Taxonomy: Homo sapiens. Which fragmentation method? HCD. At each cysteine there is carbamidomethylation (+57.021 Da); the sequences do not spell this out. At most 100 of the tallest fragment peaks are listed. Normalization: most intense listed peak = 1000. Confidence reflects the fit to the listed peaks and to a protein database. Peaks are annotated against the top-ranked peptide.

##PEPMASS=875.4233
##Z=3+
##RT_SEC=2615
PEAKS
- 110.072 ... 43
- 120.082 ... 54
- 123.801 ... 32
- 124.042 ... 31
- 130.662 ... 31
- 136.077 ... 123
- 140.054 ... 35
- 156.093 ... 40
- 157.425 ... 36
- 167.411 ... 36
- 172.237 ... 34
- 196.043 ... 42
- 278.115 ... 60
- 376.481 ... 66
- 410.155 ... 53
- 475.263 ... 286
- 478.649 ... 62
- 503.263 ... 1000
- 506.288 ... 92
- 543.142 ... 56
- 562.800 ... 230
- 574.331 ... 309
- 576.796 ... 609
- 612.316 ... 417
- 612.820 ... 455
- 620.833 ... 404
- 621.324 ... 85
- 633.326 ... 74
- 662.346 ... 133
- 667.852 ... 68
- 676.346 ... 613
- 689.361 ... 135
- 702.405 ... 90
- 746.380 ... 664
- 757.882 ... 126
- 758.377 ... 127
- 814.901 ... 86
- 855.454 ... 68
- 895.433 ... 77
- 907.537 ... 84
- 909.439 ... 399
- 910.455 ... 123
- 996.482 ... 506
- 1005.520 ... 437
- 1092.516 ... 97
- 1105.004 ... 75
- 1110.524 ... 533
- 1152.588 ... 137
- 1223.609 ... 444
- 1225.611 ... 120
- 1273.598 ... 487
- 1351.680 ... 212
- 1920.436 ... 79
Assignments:
- 475.26: y5
- 574.33: y6
- 689.36: y7
- 746.38: y8
- 909.44: y9
- 996.48: y10
- 1110.52: y11
- 1273.60: y12
- 506.29: b4
- 702.41: b6
- 1005.52: b9
- 503.26: b9++
- 1152.59: b10
- 576.80: b10++
- 1223.61: b11
- 612.32: b11++
- 1351.68: b12
- 676.35: b12++
- 757.88: b13++
- 814.90: b14++
- 1092.52: y11-H2O
- 278.12: internal-YN
- 110.07: immonium H
- 120.08: immonium F
- 136.08: immonium Y
- 612.82: b11++ iso1
Suggested sequence: [Acetyl]-GLHRPVSTDFAQYNSYGDVSGGVR (confident)
Modified residues: acetylation on the N-terminus
Theoretical neutral mass: 2623.2415 Da
Mass error: +2.5 ppm
Measured neutral mass: 2623.248 Da